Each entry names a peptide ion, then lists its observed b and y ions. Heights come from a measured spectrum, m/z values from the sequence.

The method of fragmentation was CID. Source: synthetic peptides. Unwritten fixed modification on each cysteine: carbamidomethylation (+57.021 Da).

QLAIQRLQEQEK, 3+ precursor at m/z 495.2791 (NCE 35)
• (147.113;1) y1+
• (202.611;1) y3++
• (242.150;3) b2+
• (267.132;1) y4++
• (276.155;1) y2+
• (313.187;2) b3+
• (331.161;1) y5++
• (355.719;1) b6++
• (387.703;1) y6++
• (404.214;4) y3+
• (412.261;2) b7++
• (426.271;1) b4+
• (465.754;35) y7++
• (476.290;1) b8++
• (529.783;100) y8++
• (533.257;6) y4+
• (540.812;1) b9++
• (554.330;1) b5+
• (586.325;20) y9++
• (621.844;30) y10++
• (661.315;7) y5+
• (669.362;2) b11++
• (678.386;1) y11++
• (710.431;1) b6+
• (774.399;3) y6+
• (823.515;1) b7+
• (930.500;1) y7+
• (1080.616;1) b9+

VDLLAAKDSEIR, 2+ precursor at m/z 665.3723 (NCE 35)
• (215.103;2) b2+
• (288.203;44) y2+
• (328.187;18) b3+
• (356.224;1) b7++
• (374.203;2) y6++
• (409.722;3) y7++
• (417.246;3) y3+
• (441.271;5) b4+
• (445.241;17) y8++
• (457.253;1) b9++
• (501.783;28) y9++
• (504.278;42) y4+
• (512.308;7) b5+
• (521.774;1) b10++
• (558.325;100) y10++
• (578.316;1) b11++
• (583.345;11) b6+
• (615.838;21) y11++
• (619.305;50) y5+
• (711.440;2) b7+
• (747.400;49) y6+
• (818.437;75) y7+
• (826.467;28) b8+
• (889.474;87) y8+
• (913.499;3) b9+
• (1002.558;15) y9+
• (1042.542;31) b10+
• (1115.642;3) y10+
• (1155.626;5) b11+
• (1230.669;1) y11+

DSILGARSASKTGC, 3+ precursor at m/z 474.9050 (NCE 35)
• (179.048;10) y1+
• (203.066;3) b2+
• (233.110;1) y4++
• (236.070;1) y2+
• (312.145;1) y6++
• (316.150;12) b3+
• (337.118;1) y3+
• (357.201;4) b7++
• (429.234;16) b4+
• (433.711;6) y8++
• (436.235;23) b9++
• (465.213;14) y4+
• (469.230;1) y9++
• (486.256;2) b5+
• (497.740;100) y10++
• (543.799;3) b11++
• (552.245;14) y5+
• (554.282;54) y11++
• (557.293;6) b6+
• (594.323;3) b12++
• (610.824;31) y12++
• (623.282;16) y6+
• (654.340;1) y13++
• (710.314;4) y7+
• (713.394;1) b7+
• (800.426;1) b8+
• (866.415;1) y8+
• (871.463;1) b9+
• (937.452;1) y9+
• (958.495;1) b10+
• (1086.590;1) b11+
• (1107.557;1) y11+

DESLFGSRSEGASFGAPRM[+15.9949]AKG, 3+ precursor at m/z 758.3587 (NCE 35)
• (245.077;10) b2+
• (275.171;1) y3+
• (332.109;16) b3+
• (338.184;6) y6++
• (373.703;4) y7++
• (402.213;6) y8++
• (422.207;1) y4+
• (445.193;7) b4+
• (475.747;11) y9++
• (490.228;2) b9++
• (519.263;16) y10++
• (554.749;4) b10++
• (554.782;4) y11++
• (578.308;5) y5+
• (583.260;18) b11++
• (583.293;18) y12++
• (592.261;7) b5+
• (618.778;6) b12++
• (647.814;8) y13++
• (649.283;5) b6+
• (662.294;8) b13++
• (675.361;46) y6+
• (691.330;8) y14++
• (736.315;8) b7+
• (746.398;17) y7+
• (764.339;2) b15++
• (769.381;2) y15++
• (799.858;9) b16++
• (803.419;59) y8+
• (812.897;6) y16++
• (841.407;67) y17++
• (848.384;1) b17++
• (892.416;6) b8+
• (914.942;100) y18++
• (926.435;7) b18++
• (950.488;15) y9+
• (971.484;24) y19++
• (979.448;4) b9+
• (999.952;4) b19++
• (1015.000;42) y20++
• (1035.471;24) b20++
• (1037.520;11) y10+
• (1079.521;2) y21++
• (1099.518;1) b21++
• (1108.491;16) b10+
• (1108.557;16) y11+
• (1165.512;7) b11+
• (1165.578;7) y12+
• (1236.549;15) b12+
• (1294.621;1) y13+
• (1323.581;11) b13+
• (1381.653;1) y14+
• (1470.650;3) b14+
• (1527.671;1) b15+
• (1598.708;2) b16+